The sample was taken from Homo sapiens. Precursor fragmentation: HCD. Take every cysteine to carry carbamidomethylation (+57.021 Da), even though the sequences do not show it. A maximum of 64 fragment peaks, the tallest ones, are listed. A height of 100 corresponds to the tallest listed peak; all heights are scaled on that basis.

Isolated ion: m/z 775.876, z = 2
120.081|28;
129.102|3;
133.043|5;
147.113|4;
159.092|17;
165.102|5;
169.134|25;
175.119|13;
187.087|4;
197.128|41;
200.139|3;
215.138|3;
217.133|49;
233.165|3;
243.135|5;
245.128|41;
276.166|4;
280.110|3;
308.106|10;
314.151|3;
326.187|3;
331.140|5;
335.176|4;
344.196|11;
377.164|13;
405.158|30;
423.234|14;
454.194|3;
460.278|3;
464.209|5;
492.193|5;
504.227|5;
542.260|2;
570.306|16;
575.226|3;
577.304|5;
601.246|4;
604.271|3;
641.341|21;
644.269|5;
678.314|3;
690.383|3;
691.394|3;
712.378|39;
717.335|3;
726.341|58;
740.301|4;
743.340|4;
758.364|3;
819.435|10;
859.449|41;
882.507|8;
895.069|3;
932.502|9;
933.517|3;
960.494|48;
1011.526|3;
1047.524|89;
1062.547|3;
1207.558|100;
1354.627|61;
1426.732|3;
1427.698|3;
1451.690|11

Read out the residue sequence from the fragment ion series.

In neutral form, the 2+ precursor at m/z 775.876 has a mass of 1549.737 Da.

In the y series, reading runs from the C-terminus and begins at water plus a proton (19.018):
y1 175.119: +156.101 = R
y2 276.166: +101.047 = T
y3 423.234: +147.068 = F
y4 570.306: +147.072 = F
y5 641.341: +71.035 = A
y6 712.378: +71.037 = A
y7 859.449: +147.071 = F
y8 960.494: +101.045 = T
y9 1047.524: +87.030 = S
y10 1207.558: +160.034 = C(+57.02)
y11 1354.627: +147.069 = F
y12 1451.690: +97.063 = P
From the final y ion to the whole peptide (MH+): 99.05 = V

Here is the b series, read from the N-terminus and starting from a proton (1.007):
b2 197.128: +196.121 = tentatively P + V, order unknown
b3 344.196: +147.068 = F
b4 504.227: +160.031 = C(+57.02)

The matching sequence is VPFCSTFAAFFTR, which has a calculated mass of 1549.739 Da.

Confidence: 99%
Labelled peaks: 175.119 = y1; 276.166 = y2; 423.234 = y3; 570.306 = y4; 641.341 = y5; 712.378 = y6; 859.449 = y7; 960.494 = y8; 1047.524 = y9; 1207.558 = y10; 1354.627 = y11; 1451.690 = y12; 726.341 = y12++; 197.128 = b2; 344.196 = b3; 504.227 = b4; 717.335 = y12-H2O++; 326.187 = b3-H2O; 169.134 = a2; 217.133 = int(PF-CO); 245.128 = int(PF); 280.110 = int(FC-CO); 308.106 = int(FC); 405.158 = int(PFC); 492.193 = int(PFCS); 120.081 = Imm-F; 133.043 = Imm-C(cam)